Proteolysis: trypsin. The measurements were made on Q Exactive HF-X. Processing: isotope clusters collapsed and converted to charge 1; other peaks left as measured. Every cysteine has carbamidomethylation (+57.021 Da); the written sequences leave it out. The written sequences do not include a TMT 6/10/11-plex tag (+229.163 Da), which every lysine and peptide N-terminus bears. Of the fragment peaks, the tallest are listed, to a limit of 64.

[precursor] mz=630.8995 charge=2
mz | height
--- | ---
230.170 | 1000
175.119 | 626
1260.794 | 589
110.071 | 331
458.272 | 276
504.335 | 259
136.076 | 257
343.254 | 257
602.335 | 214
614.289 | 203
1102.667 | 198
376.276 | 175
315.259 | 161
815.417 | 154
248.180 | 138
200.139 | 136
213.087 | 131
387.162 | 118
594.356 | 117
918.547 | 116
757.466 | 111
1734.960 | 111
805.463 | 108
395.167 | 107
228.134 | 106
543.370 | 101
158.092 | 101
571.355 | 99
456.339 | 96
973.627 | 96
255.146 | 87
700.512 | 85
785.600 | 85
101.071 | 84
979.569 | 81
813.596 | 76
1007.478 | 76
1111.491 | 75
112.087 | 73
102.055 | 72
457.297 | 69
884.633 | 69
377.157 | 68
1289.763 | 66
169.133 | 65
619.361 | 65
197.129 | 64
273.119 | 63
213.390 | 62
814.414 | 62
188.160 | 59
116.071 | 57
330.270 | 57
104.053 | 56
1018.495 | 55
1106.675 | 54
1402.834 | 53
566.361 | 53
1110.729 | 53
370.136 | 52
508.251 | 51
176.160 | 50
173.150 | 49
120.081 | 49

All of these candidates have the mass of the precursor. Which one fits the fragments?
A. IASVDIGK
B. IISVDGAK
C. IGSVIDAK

B
Matched b and y ions per candidate: 3 for A, 9 for B and 3 for C.

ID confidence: 99%
Peaks accounted for: 230.170 -> cleaved tag | 1260.794 -> parent | 504.335 -> y3 | 343.254 -> b1 | 602.335 -> y4-NH3 | 376.276 -> y1 | 315.259 -> a1 | 918.547 -> y7 | 757.466 -> b5 | 805.463 -> y6 | 543.370 -> b3 | 456.339 -> b2 | 619.361 -> y4